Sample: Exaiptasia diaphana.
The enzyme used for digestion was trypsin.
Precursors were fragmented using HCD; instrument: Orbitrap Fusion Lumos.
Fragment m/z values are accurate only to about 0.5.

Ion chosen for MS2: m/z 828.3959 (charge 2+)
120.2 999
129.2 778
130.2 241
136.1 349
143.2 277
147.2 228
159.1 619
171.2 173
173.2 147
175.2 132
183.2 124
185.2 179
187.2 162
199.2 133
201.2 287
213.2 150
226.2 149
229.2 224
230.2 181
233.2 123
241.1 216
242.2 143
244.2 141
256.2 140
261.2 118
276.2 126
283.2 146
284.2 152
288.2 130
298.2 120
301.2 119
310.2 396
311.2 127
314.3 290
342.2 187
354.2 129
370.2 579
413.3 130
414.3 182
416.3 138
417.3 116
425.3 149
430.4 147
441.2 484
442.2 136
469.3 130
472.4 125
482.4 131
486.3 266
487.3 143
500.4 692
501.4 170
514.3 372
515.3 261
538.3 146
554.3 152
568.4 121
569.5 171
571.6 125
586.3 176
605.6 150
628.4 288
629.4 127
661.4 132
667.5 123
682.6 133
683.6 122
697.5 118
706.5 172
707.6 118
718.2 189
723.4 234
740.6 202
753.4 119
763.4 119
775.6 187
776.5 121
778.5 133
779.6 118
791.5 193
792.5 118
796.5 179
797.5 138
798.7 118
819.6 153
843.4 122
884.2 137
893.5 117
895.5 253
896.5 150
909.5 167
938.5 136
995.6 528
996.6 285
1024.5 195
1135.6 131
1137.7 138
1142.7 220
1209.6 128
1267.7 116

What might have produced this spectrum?
[Gln->pyro-Glu]-QSEWFGFYKPGQAK
Reliability: 99%

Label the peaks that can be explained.
| m/z | ion |
|---|---|
| 147.2 | y1 |
| 500.4 | y5 |
| 628.4 | y6 |
| 791.5 | y7 |
| 938.5 | y8 |
| 995.6 | y9 |
| 1142.7 | y10 |
| 199.2 | b2 |
| 514.3 | b4 |
| 661.4 | b5 |
| 718.2 | b6 |
| 129.2 | y1-H2O |
| 201.2 | y2-NH3 |
| 482.4 | y5-H2O |
| 310.2 | b3-H2O |
| 171.2 | a2 |
| 486.3 | a4 |
| 819.6 | parent-H2O^2+ |
| 120.2 | imm(F) |
| 136.1 | imm(Y) |
| 159.1 | imm(W) |
| 501.4 | y5 iso1 |
| 629.4 | y6 iso1 |
| 792.5 | y7 iso1 |
| 996.6 | y9 iso1 |